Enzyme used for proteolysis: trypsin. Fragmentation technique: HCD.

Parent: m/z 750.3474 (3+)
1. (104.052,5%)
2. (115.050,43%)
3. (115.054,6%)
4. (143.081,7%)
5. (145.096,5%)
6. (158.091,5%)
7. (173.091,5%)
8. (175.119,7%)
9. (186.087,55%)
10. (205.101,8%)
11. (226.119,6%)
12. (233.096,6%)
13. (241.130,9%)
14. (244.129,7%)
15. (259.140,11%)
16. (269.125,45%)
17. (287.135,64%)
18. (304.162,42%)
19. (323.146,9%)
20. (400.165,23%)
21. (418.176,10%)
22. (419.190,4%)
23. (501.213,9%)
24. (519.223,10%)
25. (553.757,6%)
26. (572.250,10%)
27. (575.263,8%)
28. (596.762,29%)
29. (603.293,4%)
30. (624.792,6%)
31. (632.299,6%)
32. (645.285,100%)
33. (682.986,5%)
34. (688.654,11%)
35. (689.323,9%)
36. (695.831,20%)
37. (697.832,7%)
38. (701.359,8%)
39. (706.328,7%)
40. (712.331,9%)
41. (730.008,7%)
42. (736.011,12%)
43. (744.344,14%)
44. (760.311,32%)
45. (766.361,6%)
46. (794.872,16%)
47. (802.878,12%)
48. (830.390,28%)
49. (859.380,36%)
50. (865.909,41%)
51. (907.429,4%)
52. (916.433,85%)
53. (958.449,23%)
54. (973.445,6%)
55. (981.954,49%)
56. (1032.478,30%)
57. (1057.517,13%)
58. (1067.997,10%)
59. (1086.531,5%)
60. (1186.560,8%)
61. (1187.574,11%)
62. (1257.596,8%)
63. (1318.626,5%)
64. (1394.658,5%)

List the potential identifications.
(carb)-AATMTAAGHHAEVVVDPEDER
Estimated confidence: 99%
Other possibilities: none close

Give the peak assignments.
imm M: 104.052
b1: 115.050
internal AA: 143.081
internal AT-CO: 145.096
a2: 158.091
internal AT: 173.091
y1: 175.119
b2: 186.087
internal TM-CO: 205.101
internal TAA-H2O: 226.119
internal TM: 233.096
internal TAA: 244.129
a3: 259.140
b3-H2O: 269.125
b3: 287.135
y2: 304.162
y5^2+: 323.146
b4-H2O: 400.165
b4: 418.176
y3: 419.190
b5-H2O: 501.213
b5: 519.223
b6-H2O: 572.250
b12^2+: 596.762
y5: 645.285
y19^3+: 688.654
y12-NH3^2+: 689.323
b14^2+: 695.831
y12^2+: 697.832
y20^3+: 712.331
prec-H2O^3+: 744.344
y6: 760.311
y13^2+: 766.361
y14^2+: 794.872
b16^2+: 802.878
y15^2+: 830.390
y7: 859.380
y16^2+: 865.909
y17-H2O^2+: 907.429
y17^2+: 916.433
y8: 958.449
b19^2+: 973.445
y18^2+: 981.954
y19^2+: 1032.478
y9: 1057.517
y20^2+: 1067.997
y10: 1186.560
y11: 1257.596
y12: 1394.658